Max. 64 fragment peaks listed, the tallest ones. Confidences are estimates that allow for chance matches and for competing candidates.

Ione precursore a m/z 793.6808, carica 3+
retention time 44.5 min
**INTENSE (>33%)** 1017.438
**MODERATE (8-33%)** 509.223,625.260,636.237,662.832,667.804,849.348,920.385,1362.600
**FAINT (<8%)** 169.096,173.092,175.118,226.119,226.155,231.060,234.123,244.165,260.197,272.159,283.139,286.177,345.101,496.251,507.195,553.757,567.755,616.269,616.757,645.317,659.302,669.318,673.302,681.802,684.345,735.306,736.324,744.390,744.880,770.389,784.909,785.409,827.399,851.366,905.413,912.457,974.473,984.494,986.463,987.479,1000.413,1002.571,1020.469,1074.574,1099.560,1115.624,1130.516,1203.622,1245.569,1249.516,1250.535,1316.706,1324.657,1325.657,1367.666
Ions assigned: 175.12 [y1 +R], 507.20 [y4 +C(+57.02)GD], 636.24 [y5 +E], 735.31 [y6 +V], 849.35 [y7 +N], 920.39 [y8 +A], 1017.44 [y9 +P], 509.22 [y9(2+)], 1130.52 [y10 +I], 1245.57 [y11 +D], 231.06 [b2 +DD], 345.10 [b3 +N], 827.40 [b7], 567.76 [b9(2+) +FC(+57.02)], 1249.52 [b10 +D], 625.26 [b10(2+)], 1362.60 [b11 +I], 681.80 [b11(2+)], 1000.41 [y9-NH3], 616.76 [b10-NH3(2+)], 169.10 [internal PA], 226.16 [internal PK], 283.14 [internal PAN]
Best candidate: DDNPKKEFC(+57.02)DIPANVEC(+57.02)GDR - 99%
Modifications: carbamidomethylation on C9 and carbamidomethylation on C17; Molecular formula: C97H151N29O37S2; Calculated mass: 2378.0267 Da; Share of listed intensity explained: 62%; Bond coverage: 12 of 19; Source protein: Chitin-binding type-2 domain-containing protein (100115255, A0A7M6UDL0); Residues: 68-87; Protein's organism: Nasonia vitripennis; Measured neutral mass: 2378.021 Da

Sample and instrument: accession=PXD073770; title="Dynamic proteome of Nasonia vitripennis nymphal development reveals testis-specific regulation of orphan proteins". Sample: Nasonia vitripennis. The proteins were cleaved with trypsin. Instrument for these spectra: Q Exactive HF.